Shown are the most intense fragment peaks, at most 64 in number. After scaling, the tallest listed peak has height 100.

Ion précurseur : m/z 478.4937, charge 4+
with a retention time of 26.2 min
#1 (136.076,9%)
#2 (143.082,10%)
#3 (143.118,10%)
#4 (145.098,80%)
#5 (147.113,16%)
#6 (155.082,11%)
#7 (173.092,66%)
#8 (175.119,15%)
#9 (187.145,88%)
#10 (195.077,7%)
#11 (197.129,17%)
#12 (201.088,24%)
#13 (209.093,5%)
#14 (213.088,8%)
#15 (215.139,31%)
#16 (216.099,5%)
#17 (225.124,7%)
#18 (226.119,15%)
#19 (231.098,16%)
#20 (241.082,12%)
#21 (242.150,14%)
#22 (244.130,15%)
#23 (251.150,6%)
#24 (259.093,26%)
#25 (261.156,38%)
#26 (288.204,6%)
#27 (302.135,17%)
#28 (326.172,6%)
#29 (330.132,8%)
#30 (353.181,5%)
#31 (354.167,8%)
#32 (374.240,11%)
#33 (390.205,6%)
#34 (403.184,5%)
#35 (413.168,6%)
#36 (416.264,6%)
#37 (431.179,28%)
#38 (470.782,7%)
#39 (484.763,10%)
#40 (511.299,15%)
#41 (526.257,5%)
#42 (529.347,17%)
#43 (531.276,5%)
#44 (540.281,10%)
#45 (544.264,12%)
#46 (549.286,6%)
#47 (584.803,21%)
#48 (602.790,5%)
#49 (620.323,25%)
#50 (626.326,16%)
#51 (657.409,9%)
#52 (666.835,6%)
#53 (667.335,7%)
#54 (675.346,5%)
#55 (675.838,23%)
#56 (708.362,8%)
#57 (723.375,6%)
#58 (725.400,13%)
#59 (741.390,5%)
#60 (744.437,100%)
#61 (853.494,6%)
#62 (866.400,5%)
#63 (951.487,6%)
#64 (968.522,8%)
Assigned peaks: 145.098 [a2], 173.092 [b2], 261.156 [y2], 431.179 [b4], 259.093 [EE internal], 620.323 [y11^2+], 201.088 [AE internal], 675.838 [y12-NH3^2+], 584.803 [y10^2+], 302.135 [b3], 147.113 [y1], 626.326 [y5], 231.098 [EE-CO internal], 244.130 [y2-NH3], 511.299 [y4], 242.150 [LQ internal], 725.400 [y6], 544.264 [b5], 241.082 [EE-H2O internal], 155.082 [b2-H2O], 374.240 [y3], 484.763 [y8^2+], 540.281 [y9-H2O^2+], 143.082 [AA internal], 968.522 [y8], 708.362 [y6-NH3], 330.132 [AEE internal], 853.494 [y7], 413.168 [b4-H2O], 951.487 [y8-NH3], 251.150 [HL internal], 549.286 [y9^2+], 390.205 [y10^3+], 403.184 [a4], 675.346 [y12-H2O^2+], 526.257 [b5-H2O]
Rank 1: TAEELQAAEDKVN(+0.98)HLNK
Probability: 99%
Chemical formula: C80H131N23O31 | Calculated monoisotopic mass: 1909.9381 Da | Share of listed intensity explained: 59% | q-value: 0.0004 | Observed mass: 1909.946 Da

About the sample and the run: Conditions of this sample: material: dried whole insect powder. Peptides were produced with trypsin as the protease. The measurements were made on Q Exactive HF.